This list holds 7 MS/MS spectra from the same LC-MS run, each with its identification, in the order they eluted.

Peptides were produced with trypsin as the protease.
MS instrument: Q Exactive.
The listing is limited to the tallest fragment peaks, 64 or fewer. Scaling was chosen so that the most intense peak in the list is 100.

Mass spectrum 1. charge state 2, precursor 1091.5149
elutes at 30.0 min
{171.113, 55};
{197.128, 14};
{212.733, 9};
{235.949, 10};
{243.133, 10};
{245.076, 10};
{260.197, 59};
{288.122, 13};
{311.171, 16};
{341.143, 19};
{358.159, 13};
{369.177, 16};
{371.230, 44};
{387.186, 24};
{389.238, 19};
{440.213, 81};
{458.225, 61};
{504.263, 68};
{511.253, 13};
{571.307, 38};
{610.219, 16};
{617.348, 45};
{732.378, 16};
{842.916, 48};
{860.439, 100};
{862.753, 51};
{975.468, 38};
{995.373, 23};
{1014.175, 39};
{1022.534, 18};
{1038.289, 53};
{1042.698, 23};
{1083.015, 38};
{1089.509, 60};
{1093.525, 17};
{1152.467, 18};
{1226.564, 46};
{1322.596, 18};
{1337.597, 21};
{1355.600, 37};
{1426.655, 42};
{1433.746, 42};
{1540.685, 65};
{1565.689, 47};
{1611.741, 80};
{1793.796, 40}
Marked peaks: 171.113 b2+; 243.133 EL internal; 245.076 DE internal; 260.197 y2+; 358.159 IDE internal; 369.177 b4-H2O+; 371.230 y3-H2O+; 387.186 b4+; 389.238 y3+; 440.213 b5-H2O+; 458.225 b5+; 504.263 y4+; 571.307 b6+; 617.348 y5+; 732.378 y6+; 860.439 y8+; 975.468 y9+; 1083.015 p-NH3++; 1089.509 y10+; 1093.525 b11+; 1226.564 y11+; 1322.596 b13+; 1337.597 y12-H2O+; 1355.600 y12+; 1426.655 y13+; 1540.685 y14+; 1565.689 b16+; 1611.741 y15+; 1793.796 b18+
Likeliest peptide: AVESAIANAEHNDGADIDELK
Reliability: very high
Intensity explained: 74%; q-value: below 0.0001

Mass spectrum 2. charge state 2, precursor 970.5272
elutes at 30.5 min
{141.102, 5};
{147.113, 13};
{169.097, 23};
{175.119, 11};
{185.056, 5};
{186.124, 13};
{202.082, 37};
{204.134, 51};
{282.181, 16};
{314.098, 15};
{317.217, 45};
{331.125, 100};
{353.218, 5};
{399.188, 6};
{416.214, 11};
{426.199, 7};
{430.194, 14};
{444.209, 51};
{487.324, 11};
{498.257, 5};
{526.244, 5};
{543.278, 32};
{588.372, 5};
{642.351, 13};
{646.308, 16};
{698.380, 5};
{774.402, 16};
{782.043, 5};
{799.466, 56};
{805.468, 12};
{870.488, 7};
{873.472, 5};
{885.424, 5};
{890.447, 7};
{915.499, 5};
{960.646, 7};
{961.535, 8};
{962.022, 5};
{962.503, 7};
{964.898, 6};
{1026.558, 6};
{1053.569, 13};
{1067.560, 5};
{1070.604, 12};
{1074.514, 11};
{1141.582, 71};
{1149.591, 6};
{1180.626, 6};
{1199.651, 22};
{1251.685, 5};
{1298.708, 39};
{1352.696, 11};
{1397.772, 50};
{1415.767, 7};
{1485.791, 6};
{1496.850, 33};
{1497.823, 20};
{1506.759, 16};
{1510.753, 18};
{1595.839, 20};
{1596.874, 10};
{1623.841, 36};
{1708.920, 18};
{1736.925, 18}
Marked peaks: 147.113 y1+; 185.056 b2-NH3+; 186.124 y2-H2O+; 202.082 b2+; 204.134 y2+; 314.098 b3-NH3+; 317.217 y3+; 331.125 b3+; 416.214 a4+; 426.199 b4-H2O+; 444.209 b4+; 487.324 y5+; 526.244 b5-NH3+; 543.278 b5+; 588.372 y6+; 642.351 b6+; 799.466 y8+; 805.468 y15++; 961.535 p-H2O++; 962.022 p-NH3++; 1026.558 b9+; 1053.569 y10-NH3+; 1070.604 y10+; 1141.582 b10+; 1199.651 y11+; 1298.708 y12+; 1352.696 b12+; 1397.772 y13+; 1496.850 y14+; 1510.753 b14+; 1595.839 a15+; 1623.841 b15+; 1708.920 a16+; 1736.925 b16+
Likeliest peptide: SNEIVVVERDPNTGLLGK
Reliability: very high
Intensity explained: 76%; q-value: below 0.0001

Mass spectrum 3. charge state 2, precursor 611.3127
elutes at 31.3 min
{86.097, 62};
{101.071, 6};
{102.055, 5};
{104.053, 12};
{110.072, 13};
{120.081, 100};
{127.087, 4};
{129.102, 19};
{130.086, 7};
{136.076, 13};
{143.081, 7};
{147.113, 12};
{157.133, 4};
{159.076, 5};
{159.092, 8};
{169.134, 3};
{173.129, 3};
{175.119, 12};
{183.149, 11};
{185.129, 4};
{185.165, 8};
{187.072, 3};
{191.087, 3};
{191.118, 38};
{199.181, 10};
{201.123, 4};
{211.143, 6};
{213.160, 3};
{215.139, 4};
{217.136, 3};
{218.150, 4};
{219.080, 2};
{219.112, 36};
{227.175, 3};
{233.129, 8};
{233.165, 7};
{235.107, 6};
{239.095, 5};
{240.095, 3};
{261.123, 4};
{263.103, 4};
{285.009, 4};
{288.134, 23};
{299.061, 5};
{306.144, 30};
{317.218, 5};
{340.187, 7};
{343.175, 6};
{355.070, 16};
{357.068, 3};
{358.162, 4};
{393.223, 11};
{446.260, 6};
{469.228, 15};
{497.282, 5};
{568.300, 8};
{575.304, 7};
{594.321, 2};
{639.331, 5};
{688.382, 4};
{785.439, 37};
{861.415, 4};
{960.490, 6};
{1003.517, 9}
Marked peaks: 86.097 Imm-L/I; 102.055 Imm-E; 104.053 Imm-M; 120.081 Imm-F; 129.102 y1-H2O+; 130.086 y1-NH3+; 147.113 y1+; 159.076 AS internal; 183.149 PI-CO internal; 191.118 a2+; 201.123 y2-NH3+; 211.143 PI internal; 218.150 y2+; 219.080 SM internal; 219.112 b2+; 288.134 b3-H2O+; 306.144 b3+; 317.218 y3+; 340.187 PIE internal; 358.162 EEV internal; 393.223 y7++; 446.260 y4+; 469.228 PIEE internal; 568.300 PIEEV internal; 575.304 y5+; 639.331 PIEEVA internal; 688.382 y6+; 785.439 y7+; 1003.517 y9+
Likeliest peptide: FASMPIEEVAK
Reliability: very high
Intensity explained: 71%; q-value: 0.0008

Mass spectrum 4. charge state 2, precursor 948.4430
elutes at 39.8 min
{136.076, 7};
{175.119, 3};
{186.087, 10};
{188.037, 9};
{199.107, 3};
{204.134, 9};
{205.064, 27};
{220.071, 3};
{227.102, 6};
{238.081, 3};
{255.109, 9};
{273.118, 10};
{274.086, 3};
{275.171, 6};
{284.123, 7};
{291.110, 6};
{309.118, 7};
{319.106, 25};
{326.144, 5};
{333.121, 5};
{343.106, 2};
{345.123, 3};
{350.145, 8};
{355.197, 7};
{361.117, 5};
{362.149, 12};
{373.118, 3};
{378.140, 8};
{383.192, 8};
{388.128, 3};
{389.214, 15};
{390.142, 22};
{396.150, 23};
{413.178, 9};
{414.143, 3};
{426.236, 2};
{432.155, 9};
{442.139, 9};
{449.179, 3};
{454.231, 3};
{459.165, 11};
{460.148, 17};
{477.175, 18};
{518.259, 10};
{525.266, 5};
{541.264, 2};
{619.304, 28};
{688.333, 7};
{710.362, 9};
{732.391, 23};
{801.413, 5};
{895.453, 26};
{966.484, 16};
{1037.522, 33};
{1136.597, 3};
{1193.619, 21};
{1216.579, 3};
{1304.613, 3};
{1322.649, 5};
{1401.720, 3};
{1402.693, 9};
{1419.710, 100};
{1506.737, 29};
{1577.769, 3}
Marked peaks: 136.076 Imm-Y; 186.087 NA internal; 199.107 PE-CO internal; 204.134 y2+; 205.064 b2+; 227.102 PE internal; 255.109 b3-CH4SO+; 273.118 NAS internal; 275.171 y3+; 284.123 PEG internal; 291.110 a3+; 319.106 b3+; 326.144 b4-CH4SO+; 333.121 M[+15.9949]NA internal; 362.149 a4+; 373.118 b4-NH3+; 383.192 PEGV internal; 389.214 y4+; 390.142 b4+; 413.178 b5-CH4SO+; 449.179 a5+; 454.231 PEGVA internal; 459.165 b5-H2O+; 460.148 b5-NH3+; 477.175 b5+; 518.259 y5+; 525.266 PEGVAA internal; 619.304 y6+; 710.362 y14++; 732.391 y7+; 895.453 y8+; 966.484 y9+; 1037.522 y10+; 1136.597 y11+; 1193.619 y12+; 1322.649 y13+; 1401.720 y14-H2O+; 1402.693 y14-NH3+; 1419.710 y14+; 1506.737 y15+; 1577.769 y16+
Likeliest peptide: GM[+15.9949]NASPEGVAAYLTENAGK
Reliability: very high
Intensity explained: 81%; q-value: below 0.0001

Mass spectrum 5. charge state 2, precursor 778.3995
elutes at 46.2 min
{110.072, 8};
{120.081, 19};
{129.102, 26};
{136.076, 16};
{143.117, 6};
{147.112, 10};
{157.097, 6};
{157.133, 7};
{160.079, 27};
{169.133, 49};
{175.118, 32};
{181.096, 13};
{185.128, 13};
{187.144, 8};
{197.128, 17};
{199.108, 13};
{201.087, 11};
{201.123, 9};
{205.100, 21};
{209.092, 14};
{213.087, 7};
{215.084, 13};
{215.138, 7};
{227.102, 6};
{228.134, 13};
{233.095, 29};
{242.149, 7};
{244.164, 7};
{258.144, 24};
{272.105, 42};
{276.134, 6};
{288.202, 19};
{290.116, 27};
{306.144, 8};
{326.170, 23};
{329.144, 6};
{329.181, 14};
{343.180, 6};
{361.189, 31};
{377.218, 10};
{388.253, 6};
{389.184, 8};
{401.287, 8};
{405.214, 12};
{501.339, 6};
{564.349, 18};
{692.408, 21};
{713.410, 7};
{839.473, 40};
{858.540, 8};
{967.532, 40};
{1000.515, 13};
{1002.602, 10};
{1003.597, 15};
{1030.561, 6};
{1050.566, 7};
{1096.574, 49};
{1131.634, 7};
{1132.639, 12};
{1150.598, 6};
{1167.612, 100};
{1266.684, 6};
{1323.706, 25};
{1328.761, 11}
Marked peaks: 120.081 Imm-F; 129.102 GV-CO internal; 136.076 Imm-Y; 157.097 GV internal; 175.118 y1+; 201.087 AE internal; 205.100 a2+; 215.084 b2-H2O+; 228.134 GVA internal; 233.095 b2+; 258.144 TGV internal; 272.105 b3-H2O+; 276.134 QF internal; 288.202 y2+; 290.116 b3+; 329.144 AEQ internal; 329.181 TGVA internal; 361.189 a4+; 389.184 b4+; 401.287 y3+; 405.214 QYI internal; 564.349 y4+; 692.408 y5+; 839.473 y6+; 967.532 y7+; 1096.574 y8+; 1167.612 y9+; 1266.684 y10+; 1323.706 y11+
Likeliest peptide: MTGVAEQFQYILR
Reliability: very high
Intensity explained: 64%; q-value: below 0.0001

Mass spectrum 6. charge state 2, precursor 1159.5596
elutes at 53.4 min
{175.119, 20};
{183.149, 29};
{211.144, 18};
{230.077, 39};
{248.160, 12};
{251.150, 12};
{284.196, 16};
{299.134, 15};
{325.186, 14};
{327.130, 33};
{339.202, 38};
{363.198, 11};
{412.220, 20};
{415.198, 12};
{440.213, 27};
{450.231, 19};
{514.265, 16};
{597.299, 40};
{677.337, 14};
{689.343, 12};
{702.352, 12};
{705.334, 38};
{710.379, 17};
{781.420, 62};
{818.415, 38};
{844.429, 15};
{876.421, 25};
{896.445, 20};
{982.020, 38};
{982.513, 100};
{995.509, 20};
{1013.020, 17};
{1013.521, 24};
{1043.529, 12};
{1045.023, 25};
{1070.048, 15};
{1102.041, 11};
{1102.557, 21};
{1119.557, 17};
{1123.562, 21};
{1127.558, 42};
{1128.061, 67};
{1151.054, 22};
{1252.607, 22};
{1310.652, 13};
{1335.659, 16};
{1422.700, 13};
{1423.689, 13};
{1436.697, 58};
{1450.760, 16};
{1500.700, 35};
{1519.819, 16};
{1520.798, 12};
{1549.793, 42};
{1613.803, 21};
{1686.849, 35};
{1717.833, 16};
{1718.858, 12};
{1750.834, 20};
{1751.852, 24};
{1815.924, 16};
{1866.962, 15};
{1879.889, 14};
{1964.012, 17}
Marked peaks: 175.119 y1+; 230.077 b2+; 299.134 a3+; 325.186 NPI internal; 327.130 b3+; 339.202 PIQ internal; 363.198 y3+; 412.220 a4+; 440.213 b4+; 450.231 y4+; 597.299 y5+; 677.337 a6+; 705.334 b6+; 710.379 y6+; 781.420 y7+; 818.415 b7+; 896.445 y8+; 995.509 y9+; 1013.020 y18-CH4SO++; 1013.521 y18-CH4SO++ isotope; 1045.023 y18++; 1070.048 y19-CH4SO++; 1102.041 y19++; 1123.562 y10+; 1127.558 p-CH4SO++; 1128.061 p-CH4SO++ isotope; 1151.054 p-NH3++; 1252.607 y11+; 1335.659 y12-CH4SO+; 1436.697 y13-CH4SO+; 1500.700 y13+; 1549.793 y14-CH4SO+; 1613.803 y14+; 1686.849 y15-CH4SO+; 1750.834 y15+; 1751.852 y15+ isotope
Likeliest peptide: DNPIQHLTM[+15.9949]EQVDAIFSSTR
Reliability: very high
Intensity explained: 65%; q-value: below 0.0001

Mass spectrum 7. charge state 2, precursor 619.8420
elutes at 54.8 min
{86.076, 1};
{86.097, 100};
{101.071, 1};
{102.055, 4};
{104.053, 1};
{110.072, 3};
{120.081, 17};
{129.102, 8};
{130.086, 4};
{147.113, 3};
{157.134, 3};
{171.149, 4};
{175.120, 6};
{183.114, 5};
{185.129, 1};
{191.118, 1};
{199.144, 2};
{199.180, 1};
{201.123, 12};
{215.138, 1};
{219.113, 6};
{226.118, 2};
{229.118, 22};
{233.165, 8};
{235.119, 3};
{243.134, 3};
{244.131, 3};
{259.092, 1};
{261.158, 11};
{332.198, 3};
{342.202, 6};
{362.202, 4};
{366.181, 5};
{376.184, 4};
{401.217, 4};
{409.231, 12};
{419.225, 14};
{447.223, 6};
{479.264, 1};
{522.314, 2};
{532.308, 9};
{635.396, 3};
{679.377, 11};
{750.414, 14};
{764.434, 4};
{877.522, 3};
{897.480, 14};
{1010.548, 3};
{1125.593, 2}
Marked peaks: 86.097 Imm-L/I; 120.081 Imm-F; 129.102 y1-H2O+; 130.086 y1-NH3+; 147.113 y1+; 191.118 FA-CO internal; 201.123 a2+; 219.113 FA internal; 229.118 b2+; 244.131 y2-NH3+; 261.158 y2+; 332.198 IFA internal; 342.202 b3+; 362.202 y3+; 366.181 FAF internal; 376.184 DIF internal; 401.217 y4-H2O+; 419.225 y4+; 447.223 DIFA internal; 479.264 IFAF internal; 532.308 y5+; 679.377 y6+; 750.414 y7+; 897.480 y8+; 1125.593 y10+
Likeliest peptide: IDIFAFIGTNK
Reliability: very high
Intensity explained: 78%; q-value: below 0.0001